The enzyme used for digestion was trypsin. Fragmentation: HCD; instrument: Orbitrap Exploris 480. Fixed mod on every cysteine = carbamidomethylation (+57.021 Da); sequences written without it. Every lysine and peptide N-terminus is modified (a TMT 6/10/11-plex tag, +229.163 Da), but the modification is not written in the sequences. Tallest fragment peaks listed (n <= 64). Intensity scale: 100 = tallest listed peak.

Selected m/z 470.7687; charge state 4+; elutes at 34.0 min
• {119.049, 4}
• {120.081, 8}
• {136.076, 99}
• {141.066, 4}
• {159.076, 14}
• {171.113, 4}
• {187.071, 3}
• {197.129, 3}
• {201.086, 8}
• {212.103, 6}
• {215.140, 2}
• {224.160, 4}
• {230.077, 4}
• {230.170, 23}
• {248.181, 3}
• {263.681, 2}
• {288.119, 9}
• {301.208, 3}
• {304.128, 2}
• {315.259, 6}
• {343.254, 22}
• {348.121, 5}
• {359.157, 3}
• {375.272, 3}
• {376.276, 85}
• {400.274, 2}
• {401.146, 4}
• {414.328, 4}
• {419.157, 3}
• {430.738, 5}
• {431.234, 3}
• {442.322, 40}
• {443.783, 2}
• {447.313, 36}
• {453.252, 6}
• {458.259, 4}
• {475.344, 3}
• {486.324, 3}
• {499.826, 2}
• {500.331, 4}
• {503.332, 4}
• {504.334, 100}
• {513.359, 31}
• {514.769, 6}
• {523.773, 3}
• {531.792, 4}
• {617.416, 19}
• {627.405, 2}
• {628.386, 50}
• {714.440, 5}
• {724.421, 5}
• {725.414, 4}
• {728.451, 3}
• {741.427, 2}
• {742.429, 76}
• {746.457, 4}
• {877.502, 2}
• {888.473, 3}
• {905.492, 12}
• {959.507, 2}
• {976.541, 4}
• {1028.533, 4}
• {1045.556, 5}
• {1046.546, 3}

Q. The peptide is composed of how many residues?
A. 14 residues in total.

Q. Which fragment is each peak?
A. 376.276 (y(1) +K), 447.313 (y(2) +A), 224.160 (y(2)(2+)), 504.334 (y(3) +G), 617.416 (y(4) +L), 746.457 (y(5) +E), 343.254 (b(1) +L), 442.322 (b(2) +V), 513.359 (b(3) +A), 628.386 (b(4) +D), 742.429 (b(5) +N), 905.492 (b(6) +Y), 486.324 (y(3)-H2O), 728.451 (y(5)-H2O), 724.421 (b(5)-H2O), 888.473 (b(6)-NH3), 959.507 (b(7)-NH3), 1045.556 (b(8)-H2O), 315.259 (a(1)), 414.328 (a(2)), 877.502 (a(6)), 141.066 (internal-AS-H2O), 159.076 (internal-AS), 171.113 (internal-VA), 187.071 (internal-AD), 201.086 (internal-AE), 230.077 (internal-DN), 288.119 (internal-SAE), 359.157 (internal-ASAE), 136.076 (immonium Y), 230.170 (whole tag)

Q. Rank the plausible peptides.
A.
1) LVADNYASAELGAK, firm, 99%

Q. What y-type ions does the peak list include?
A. y1, y2, y3, y4 and y5.

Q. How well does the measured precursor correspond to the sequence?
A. The calculated m/z equals 470.7687; accordingly, the error equals 0.0 ppm.

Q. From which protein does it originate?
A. Retinol-binding protein 3 (RBP3, P10745), residues 947 to 960.

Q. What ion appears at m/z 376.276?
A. m/z 376.276, ion y(1), the last residue (K), charge 1+.